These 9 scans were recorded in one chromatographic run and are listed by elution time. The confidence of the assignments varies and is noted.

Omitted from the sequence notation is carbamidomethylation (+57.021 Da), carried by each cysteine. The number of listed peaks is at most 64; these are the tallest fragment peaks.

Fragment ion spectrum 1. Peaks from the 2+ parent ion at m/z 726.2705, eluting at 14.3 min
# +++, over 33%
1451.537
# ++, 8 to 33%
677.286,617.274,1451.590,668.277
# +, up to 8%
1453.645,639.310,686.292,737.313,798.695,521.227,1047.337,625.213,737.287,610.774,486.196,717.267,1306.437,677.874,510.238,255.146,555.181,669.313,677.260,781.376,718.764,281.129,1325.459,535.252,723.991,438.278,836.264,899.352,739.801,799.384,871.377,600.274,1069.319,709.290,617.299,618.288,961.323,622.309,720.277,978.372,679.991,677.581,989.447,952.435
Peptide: KGS[Phospho]DSS[Phospho]IPDEEK
Posterior probability: 65%
Alternative assignments: KGSDS[Phospho]S[Phospho]IPDEEK (25%)
Taxon: Homo sapiens | Precursor neutral mass: 1450.526 Da
Marked peaks, taking the likeliest candidate:
1451.537 prec
677.286 prec-H3PO4^2
617.274 y5
1047.337 b9
737.287 b7-H3PO4
717.267 prec-H2O^2
1306.437 y11-NH3
255.146 b3-H3PO4
555.181 b5
799.384 y7-H3PO4

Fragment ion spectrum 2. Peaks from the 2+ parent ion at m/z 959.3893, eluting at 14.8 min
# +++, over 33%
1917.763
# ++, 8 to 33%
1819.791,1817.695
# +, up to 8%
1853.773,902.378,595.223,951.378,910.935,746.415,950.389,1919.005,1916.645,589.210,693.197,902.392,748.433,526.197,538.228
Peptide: NHVCQY[Phospho]Y[Phospho]IYELQK
Posterior probability: 25%
Alternative assignments: NHVCQY[Phospho]YIY[Phospho]ELQK (15%); NHVCQYY[Phospho]IY[Phospho]ELQK (15%)
Precursor neutral mass: 1916.764 Da
Marked peaks, taking the likeliest candidate:
1917.763 prec
902.378 y12^2
950.389 prec-H2O^2

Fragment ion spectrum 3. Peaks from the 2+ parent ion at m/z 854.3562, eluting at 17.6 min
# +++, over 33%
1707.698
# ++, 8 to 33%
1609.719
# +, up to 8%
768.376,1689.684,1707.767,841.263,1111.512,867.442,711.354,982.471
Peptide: S[Phospho]NSEVEDVGPTSHNR
Posterior probability: 60%
Alternative assignments: SNS[Phospho]EVEDVGPTSHNR (30%)
Taxon: Homo sapiens | Precursor neutral mass: 1706.698 Da
Marked peaks, taking the likeliest candidate:
1707.698 prec
768.376 y7
841.263 b7
1111.512 y10
867.442 y8
711.354 y6
982.471 y9

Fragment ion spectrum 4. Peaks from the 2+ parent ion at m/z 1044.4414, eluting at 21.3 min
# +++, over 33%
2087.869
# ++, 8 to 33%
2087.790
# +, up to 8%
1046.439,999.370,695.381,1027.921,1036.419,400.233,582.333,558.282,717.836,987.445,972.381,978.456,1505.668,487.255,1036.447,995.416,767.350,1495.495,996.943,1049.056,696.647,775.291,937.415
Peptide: QGSITS[Phospho]PQANEQSVT[Phospho]PQR
Posterior probability: 75%
Alternative assignments: QGSITS[Phospho]PQANEQS[Phospho]VTPQR (10%)
Taxon: Homo sapiens | Precursor neutral mass: 2086.868 Da
Marked peaks, taking the likeliest candidate:
2087.869 prec
1046.439 b10-H2O
400.233 y3
582.333 y5-H3PO4
717.836 y12^2
487.255 b5
767.350 y6

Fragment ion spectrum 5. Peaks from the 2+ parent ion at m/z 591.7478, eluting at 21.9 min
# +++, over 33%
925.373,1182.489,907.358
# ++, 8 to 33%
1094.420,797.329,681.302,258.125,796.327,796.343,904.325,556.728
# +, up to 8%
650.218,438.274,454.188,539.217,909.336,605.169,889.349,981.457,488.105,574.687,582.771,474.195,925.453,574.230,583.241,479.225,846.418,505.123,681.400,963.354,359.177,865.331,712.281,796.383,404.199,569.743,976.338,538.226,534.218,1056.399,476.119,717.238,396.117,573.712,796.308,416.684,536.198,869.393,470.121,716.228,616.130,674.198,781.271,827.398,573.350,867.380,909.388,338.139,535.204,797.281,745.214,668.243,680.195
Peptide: AWEDY[Phospho]YKK
Posterior probability: 90%
Alternative assignments: AWEDYY[Phospho]KK (5%)
Molecular formula: C53H72N11O18P | Error: +1.4 ppm | Taxon: Homo sapiens | Precursor neutral mass: 1181.481 Da
Marked peaks, taking the likeliest candidate:
925.373 y6
1182.489 prec
907.358 y6-H2O
1094.420 y7-NH3
681.302 y4
258.125 b2
796.327 y5
438.274 y3
454.188 y6-H2O^2
488.105 int. EDY[Phospho]
583.241 prec-NH3^2
359.177 a3
745.214 b5

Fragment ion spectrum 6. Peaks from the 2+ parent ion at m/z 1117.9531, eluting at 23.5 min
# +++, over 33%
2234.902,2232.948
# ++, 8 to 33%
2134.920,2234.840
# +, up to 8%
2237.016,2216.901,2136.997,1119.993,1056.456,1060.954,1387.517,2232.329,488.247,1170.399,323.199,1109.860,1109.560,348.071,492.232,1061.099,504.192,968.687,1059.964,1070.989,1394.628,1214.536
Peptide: MSPMGTASGSNS[Phospho]PTSDSASVQR
Posterior probability: 30%
Alternative assignments: MSPMGTASGS[Phospho]NSPTSDSASVQR (10%); MSPMGTAS[Phospho]GSNSPTSDSASVQR (5%)
Precursor neutral mass: 2233.892 Da
Marked peaks, taking the likeliest candidate:
2234.902 prec
1170.399 b12-H2O
504.192 b5

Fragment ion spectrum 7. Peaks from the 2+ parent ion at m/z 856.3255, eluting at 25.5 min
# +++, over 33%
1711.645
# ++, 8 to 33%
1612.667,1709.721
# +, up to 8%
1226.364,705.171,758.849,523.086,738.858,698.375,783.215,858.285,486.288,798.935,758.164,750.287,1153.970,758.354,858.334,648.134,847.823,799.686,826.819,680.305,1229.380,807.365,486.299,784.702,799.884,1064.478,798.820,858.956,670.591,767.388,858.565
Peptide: RS[Phospho]CFESS[Phospho]PDPELK
Posterior probability: 45%
Alternative assignments: RSCFES[Phospho]S[Phospho]PDPELK (35%); RS[Phospho]CFES[Phospho]SPDPELK (10%)
Taxon: Homo sapiens | Precursor neutral mass: 1710.636 Da
Marked peaks, taking the likeliest candidate:
1711.645 prec
1226.364 b9
698.375 y6
486.288 y4
847.823 prec-NH3^2
767.388 y7-H3PO4

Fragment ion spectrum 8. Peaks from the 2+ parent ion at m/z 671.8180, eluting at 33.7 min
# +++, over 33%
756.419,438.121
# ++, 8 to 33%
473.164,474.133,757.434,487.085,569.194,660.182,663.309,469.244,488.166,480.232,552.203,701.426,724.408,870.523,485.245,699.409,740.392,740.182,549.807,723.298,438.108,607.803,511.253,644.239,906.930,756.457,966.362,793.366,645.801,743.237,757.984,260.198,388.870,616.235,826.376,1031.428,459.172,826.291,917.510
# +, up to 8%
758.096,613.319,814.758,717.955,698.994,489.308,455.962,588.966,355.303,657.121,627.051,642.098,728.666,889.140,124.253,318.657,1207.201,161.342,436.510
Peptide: ETY[Phospho]LGPNEVLK
Posterior probability: 75%
Alternative assignments: ET[Phospho]YLGPNEVLK (15%)
Taxon: Homo sapiens | Precursor neutral mass: 1341.621 Da
Marked peaks, taking the likeliest candidate:
474.133 b3
663.309 prec-NH3^2
699.409 y6
644.239 b5
966.362 b8-H2O
260.198 y2

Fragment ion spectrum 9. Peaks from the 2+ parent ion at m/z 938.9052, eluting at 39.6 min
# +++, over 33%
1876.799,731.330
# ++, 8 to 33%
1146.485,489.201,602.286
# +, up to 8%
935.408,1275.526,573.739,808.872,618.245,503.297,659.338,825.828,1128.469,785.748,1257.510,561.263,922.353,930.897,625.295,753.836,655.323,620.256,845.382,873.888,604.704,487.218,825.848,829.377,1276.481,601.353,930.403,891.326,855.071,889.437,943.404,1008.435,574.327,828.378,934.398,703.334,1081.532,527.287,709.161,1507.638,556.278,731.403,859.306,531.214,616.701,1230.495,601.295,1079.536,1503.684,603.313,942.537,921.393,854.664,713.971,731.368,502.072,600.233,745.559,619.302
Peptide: MELDLEPDTSY[Phospho]GGTLR
Posterior probability: 50%
Alternative assignments: MELDLEPDTS[Phospho]YGGTLR (20%); MELDLEPDT[Phospho]SYGGTLR (15%)
Taxon: Homo sapiens | Precursor neutral mass: 1875.796 Da
Marked peaks, taking the likeliest candidate:
1876.799 prec
731.330 b6
1146.485 y10
489.201 b4
602.286 b5
1275.526 y11
573.739 y10^2
808.872 y14^2
503.297 y5
1128.469 y10-H2O
1257.510 y11-H2O
930.897 prec-NH3^2 iso1
930.403 prec-NH3^2
943.404 b8
828.378 b7
934.398 y8
703.334 a6

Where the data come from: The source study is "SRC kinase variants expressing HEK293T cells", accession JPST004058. Biological source: Homo sapiens. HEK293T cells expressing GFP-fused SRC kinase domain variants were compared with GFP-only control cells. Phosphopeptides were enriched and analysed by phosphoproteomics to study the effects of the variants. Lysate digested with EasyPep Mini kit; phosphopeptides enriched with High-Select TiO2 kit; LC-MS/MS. Sample conditions: strain: HEK293T; material: cell lysate; extract: TiO2 phosphopeptide enrichment. Digestion was done with trypsin.